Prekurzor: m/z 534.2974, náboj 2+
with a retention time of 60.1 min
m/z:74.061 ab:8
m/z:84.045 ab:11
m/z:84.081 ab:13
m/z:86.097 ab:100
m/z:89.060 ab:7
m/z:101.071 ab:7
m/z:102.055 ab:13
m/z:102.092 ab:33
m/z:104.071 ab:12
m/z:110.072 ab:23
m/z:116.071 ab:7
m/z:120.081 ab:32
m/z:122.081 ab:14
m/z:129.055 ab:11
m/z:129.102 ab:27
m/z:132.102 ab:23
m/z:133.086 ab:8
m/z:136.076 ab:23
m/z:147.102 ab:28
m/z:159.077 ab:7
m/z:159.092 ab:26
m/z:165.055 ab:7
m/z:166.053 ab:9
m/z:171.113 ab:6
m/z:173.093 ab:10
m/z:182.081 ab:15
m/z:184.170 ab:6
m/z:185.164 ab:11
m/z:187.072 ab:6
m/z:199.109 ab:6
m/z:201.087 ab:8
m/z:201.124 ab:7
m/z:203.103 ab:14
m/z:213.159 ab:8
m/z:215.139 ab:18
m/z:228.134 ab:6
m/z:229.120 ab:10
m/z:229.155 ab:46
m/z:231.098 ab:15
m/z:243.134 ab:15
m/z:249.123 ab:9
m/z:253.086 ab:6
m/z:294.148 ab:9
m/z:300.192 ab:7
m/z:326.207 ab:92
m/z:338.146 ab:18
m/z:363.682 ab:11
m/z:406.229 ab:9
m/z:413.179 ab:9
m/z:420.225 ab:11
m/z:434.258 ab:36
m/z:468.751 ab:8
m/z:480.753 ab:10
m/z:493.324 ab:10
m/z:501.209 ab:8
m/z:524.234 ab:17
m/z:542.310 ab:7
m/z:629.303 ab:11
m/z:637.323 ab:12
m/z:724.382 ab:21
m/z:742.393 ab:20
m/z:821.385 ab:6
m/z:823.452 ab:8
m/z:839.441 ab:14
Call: AEHYKIPPL, confident
Modified residues: none
Formula: C51H78N12O13
Mass error: -0.8 ppm
Matched intensity: 50%
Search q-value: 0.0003
From protein: Transcriptional adapter 3 (TADA3, O75528)
Taxon: Homo sapiens
Measured neutral mass: 1066.580 Da
Order not shown by the fragments: A1-E2
Annotation: imm. E-H2O = 84.05 | imm. K-NH3 = 84.08 | imm. L/I = 86.10 | imm. E = 102.06 | imm. H = 110.07 | y(1) = 132.10 | imm. Y = 136.08 | a(2) = 173.09 | b(2) = 201.09 | y(2) = 229.16 | y(3) = 326.21 | b(3) = 338.15 | b(7)++ = 420.23 | y(7)++ = 434.26 | b(8)++ = 468.75 | b(4) = 501.21 | int. HYKI = 542.31 | b(5) = 629.30 | b(6)-H2O = 724.38 | b(6) = 742.39 | b(7) = 839.44

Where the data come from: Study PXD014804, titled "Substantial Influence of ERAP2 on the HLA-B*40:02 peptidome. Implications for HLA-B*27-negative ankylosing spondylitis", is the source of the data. Sample source (organism): Homo sapiens. Enzyme field: none; sample not digested. Spectra from Q Exactive, fragmentation method HCD.